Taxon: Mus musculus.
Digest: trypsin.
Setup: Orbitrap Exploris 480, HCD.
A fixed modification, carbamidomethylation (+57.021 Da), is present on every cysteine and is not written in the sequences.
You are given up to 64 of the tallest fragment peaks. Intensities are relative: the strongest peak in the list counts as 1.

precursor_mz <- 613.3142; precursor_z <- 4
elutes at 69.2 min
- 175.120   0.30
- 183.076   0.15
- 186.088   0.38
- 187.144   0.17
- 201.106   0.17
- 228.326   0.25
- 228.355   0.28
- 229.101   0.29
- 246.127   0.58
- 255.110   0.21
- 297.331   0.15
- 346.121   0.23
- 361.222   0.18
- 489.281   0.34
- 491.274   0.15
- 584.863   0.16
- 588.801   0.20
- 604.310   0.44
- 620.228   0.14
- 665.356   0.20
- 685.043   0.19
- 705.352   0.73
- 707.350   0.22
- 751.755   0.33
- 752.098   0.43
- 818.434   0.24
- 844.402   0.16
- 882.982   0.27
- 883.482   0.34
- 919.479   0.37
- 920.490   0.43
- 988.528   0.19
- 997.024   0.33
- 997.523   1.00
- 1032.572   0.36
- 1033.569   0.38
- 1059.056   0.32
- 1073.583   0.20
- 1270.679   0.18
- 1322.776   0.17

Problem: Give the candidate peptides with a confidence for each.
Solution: NACLPMFGYKHVLTLTDQVSR, probability 99%

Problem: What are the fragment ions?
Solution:
y1: 175.120
b2: 186.088
b3: 346.121
y3: 361.222
y4: 489.281
y5: 604.310
y6: 705.352
y7: 818.434
y8: 919.479
y8 iso1: 920.490
y9: 1032.572
y9 iso1: 1033.569

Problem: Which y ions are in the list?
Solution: y1, y3, y4, y5, y6, y7, y8 and y9.

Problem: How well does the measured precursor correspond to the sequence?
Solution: Expected m/z 613.3134; deviation +1.3 ppm.